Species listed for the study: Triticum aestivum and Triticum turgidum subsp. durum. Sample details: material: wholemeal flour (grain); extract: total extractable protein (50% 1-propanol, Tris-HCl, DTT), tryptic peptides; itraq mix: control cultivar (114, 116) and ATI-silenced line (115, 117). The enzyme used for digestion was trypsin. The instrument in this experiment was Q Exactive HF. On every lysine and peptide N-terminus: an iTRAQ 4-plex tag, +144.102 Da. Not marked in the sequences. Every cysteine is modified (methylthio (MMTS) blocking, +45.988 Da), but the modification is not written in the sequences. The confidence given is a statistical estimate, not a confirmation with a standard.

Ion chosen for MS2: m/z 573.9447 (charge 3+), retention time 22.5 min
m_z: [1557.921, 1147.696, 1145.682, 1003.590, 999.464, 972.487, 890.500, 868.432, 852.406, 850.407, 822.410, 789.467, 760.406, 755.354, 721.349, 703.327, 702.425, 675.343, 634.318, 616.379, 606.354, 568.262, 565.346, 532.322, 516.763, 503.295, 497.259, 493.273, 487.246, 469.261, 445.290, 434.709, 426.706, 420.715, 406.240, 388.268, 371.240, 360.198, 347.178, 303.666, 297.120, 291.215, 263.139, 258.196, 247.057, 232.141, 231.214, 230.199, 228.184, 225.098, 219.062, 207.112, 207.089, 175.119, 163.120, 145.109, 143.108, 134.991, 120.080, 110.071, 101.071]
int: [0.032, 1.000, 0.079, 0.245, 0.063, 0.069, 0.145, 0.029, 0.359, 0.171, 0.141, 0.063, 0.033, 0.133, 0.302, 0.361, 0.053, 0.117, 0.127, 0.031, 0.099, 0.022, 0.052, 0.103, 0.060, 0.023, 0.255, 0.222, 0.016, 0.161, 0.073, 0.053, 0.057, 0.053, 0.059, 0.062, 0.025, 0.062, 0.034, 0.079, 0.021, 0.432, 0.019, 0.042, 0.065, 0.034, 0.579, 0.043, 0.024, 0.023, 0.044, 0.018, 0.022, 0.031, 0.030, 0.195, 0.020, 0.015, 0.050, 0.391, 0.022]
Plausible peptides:
1. SQHHSFPCISDK 99%
Modifications: only the fixed ones
Theoretical neutral mass: 1718.8112 Da
Error: +0.6 ppm
Backbone bonds with an ion: 11 of 11
Order not shown by the fragments: none
Labelled peaks:
101.071  imm. Q
110.071  imm. H
120.080  imm. F
145.109  cleaved tag
207.089  int. HS-H2O
219.062  int. PC-CO
225.098  int. HS
232.141  b(1)
247.057  int. PC
291.215  y(1)
360.198  b(2)
406.240  y(2)
426.706  y(6)^2+
434.709  b(6)^2+
469.261  a(3)
493.273  y(3)
497.259  b(3)
568.262  precursor-NH3^3+
606.354  y(4)
634.318  b(4)
721.349  b(5)
755.354  y(5)
850.407  b(6)-H2O
852.406  y(6)
999.464  y(7)